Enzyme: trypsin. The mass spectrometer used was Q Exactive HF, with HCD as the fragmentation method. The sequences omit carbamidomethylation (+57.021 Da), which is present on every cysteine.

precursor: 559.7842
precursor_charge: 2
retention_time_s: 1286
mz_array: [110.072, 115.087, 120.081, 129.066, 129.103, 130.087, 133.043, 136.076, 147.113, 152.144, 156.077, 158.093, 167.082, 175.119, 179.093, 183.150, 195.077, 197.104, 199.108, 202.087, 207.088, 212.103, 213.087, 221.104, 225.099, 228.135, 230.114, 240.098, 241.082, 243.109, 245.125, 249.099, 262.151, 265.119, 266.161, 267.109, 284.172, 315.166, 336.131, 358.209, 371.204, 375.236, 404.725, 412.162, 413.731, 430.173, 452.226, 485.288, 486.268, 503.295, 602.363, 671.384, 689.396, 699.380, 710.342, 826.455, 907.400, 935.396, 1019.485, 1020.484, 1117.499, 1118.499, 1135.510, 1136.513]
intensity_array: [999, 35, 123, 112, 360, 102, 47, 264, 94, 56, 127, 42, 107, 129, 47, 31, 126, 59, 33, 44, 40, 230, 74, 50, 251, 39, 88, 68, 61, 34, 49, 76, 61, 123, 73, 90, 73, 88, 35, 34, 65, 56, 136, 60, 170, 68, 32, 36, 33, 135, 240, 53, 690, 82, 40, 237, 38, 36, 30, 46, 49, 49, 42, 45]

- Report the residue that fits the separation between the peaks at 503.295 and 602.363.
  The spacing comes out at 99.068. That corresponds to valine (V), residue mass 99.068.

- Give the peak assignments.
  y1 (175.119) | y2 (262.151) | y3 (375.236) | y4 (503.295) | y5 (602.363) | y6 (689.396) | y7 (826.455) | y7++ (413.731) | b3 (430.173) | y1-NH3 (158.093) | y2-NH3 (245.125) | y3-NH3 (358.209) | y4-H2O (485.288) | y4-NH3 (486.268) | y6-H2O (671.384) | y7-H2O++ (404.725) | b3-H2O (412.162) | a2 (265.119) | HS-CO internal (197.104) | HS-H2O internal (207.088) | HS internal (225.099) | VQ internal (228.135) | EH-H2O internal (249.099) | EH internal (267.109) | SVQ internal (315.166) | HSVQ internal (452.226) | Imm-H (110.072) | Imm-Y (136.076)

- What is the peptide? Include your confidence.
  YEHSVQISR
Reliability: 99%
Alternatives: none found

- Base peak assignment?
  The ion Imm-H accounts for m/z 110.072: the immonium ion of histidine.

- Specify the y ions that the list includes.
  y1, y2, y3, y4, y5, y6 and y7.

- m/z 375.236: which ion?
  Peak m/z 375.236 -> y3: the last 3 residues (ISR), charge 1+.